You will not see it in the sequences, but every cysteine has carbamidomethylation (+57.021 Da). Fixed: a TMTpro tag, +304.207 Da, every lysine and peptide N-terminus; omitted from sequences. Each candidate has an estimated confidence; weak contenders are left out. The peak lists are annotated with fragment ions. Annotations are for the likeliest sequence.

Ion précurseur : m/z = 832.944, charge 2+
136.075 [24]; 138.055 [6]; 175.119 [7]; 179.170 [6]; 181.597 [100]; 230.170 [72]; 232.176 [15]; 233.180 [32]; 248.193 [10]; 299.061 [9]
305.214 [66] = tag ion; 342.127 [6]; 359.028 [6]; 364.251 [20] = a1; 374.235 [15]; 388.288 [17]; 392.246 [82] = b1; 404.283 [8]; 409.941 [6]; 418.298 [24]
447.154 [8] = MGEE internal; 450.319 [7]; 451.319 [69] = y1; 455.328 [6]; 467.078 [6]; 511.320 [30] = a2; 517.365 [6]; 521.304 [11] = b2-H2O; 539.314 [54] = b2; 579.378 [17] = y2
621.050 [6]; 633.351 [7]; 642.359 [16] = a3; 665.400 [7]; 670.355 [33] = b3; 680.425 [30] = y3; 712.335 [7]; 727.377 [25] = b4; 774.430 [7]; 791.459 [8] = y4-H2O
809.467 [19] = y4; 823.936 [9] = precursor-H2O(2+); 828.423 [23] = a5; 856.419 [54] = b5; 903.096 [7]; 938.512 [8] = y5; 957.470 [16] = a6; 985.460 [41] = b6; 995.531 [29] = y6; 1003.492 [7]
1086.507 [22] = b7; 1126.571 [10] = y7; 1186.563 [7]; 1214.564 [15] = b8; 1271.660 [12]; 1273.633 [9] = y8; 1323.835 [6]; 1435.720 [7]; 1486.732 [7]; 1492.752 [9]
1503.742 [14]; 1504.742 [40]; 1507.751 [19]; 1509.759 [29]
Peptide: SFMGEETQK
Match probability: 99%
Close rivals: none found
Modifications: only the fixed ones | Monoisotopic mass: 1663.8737 Da | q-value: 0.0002 | Source protein: SEC14-like protein 4 (Sec14l4, Q8R0F9) | Precursor neutral mass: 1663.873 Da | Order not fixed by the main ion series: none

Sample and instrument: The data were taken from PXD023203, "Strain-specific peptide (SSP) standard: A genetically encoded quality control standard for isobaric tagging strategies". This sample is of Mus musculus origin. Recorded for this sample: material: liver; mixed channels: liver from 8 mouse strains (129S1/SvImJ, A/J, C57BL/6J, CAST/EiJ, NOD/ShiLtJ, NZO/HlLtJ, PWK/PhJ, WSB/EiJ). Protease: trypsin. Fragment spectra were generated by HCD and measured on Orbitrap Eclipse.